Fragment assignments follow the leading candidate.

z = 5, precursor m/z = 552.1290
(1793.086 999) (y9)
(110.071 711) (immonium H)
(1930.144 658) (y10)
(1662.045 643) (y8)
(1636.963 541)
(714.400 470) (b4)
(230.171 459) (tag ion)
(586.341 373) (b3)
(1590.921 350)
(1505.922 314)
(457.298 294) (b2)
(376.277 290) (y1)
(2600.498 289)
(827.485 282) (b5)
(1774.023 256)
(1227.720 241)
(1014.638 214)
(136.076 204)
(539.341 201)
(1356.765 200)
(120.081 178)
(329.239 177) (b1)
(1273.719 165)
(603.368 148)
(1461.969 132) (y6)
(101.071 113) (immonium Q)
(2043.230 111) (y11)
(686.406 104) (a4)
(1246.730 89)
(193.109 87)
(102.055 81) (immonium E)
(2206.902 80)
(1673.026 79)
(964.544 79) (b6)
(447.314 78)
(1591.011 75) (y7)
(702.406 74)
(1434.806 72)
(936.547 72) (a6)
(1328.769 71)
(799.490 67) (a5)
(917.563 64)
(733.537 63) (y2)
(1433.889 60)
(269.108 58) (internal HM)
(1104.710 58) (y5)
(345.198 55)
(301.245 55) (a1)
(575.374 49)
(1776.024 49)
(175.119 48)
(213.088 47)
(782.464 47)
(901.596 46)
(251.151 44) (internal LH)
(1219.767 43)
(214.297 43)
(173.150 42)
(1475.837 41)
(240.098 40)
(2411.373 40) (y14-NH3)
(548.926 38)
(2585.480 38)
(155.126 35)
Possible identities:
- (+229.16)-VQEQLHMAEK(+229.16)ELEK(+229.16)K(+229.16) [very high, 99%]
Mods: a TMT 6/10/11-plex tag on the N-terminus, a TMT 6/10/11-plex tag on K10, a TMT 6/10/11-plex tag on K14 and a TMT 6/10/11-plex tag on K15
Calculated monoisotopic mass: 2755.6078 Da
Error: +0.3 ppm
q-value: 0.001
Source protein: Leucine zipper transcription factor-like protein 1 (LZTFL1, Q9NQ48)
Species: Homo sapiens
Observed mass: 2755.609 Da

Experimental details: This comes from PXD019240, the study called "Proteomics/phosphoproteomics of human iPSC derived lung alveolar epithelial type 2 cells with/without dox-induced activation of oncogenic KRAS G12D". Species of origin: Homo sapiens. Recorded for this sample: strain: iPSC line with NKX2-1 GFP and SFTPC tdTomato reporters; material: iPSC-derived alveolar epithelial type 2 cells; genotype: doxycycline-inducible KRAS G12D in AAVS1; extract: whole proteome; tmt mix: doxycycline vs vehicle. Protease: trypsin. The experiment used Q Exactive HF-X as its mass spectrometer. Fragment peaks have been charge-reduced to 1+ wherever their charge could be determined.